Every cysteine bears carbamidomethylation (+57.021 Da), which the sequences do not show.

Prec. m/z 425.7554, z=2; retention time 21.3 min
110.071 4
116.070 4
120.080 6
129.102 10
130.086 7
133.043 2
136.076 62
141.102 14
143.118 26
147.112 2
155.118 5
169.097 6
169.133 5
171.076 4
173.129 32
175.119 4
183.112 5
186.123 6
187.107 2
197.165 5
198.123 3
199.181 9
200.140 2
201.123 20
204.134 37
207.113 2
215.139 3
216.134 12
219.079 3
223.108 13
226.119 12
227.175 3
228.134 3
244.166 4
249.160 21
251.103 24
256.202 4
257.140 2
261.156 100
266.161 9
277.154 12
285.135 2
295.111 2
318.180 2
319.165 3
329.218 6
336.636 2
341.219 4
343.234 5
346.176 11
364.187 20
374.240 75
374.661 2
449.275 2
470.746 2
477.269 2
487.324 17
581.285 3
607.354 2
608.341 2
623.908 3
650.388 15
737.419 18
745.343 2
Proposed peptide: SLYLLNK
Match probability: 45%
Runners-up: SIYILNK, probability 45%
The I/L forms fit the peaks equally well.
Assignments, assuming the first: 261.156: y2; 374.240: y3; 136.076: imm. Y; 173.129: a2; 249.160: internal-LY-CO; 201.123: b2; 364.187: b3; 487.324: y4; 650.388: y5; 277.154: internal-LY; 346.176: b3-H2O; 129.102: y1-H2O; 199.181: internal-LL-CO; 130.086: y1-NH3; 183.112: b2-H2O; 244.166: y4²⁺; 341.219: internal-LLN; 227.175: internal-LL; 228.134: internal-LN; 449.275: a4; 477.269: b4; 147.112: y1; 200.140: internal-LN-CO

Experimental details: Protein cleavage by trypsin. Instrument used: Q Exactive.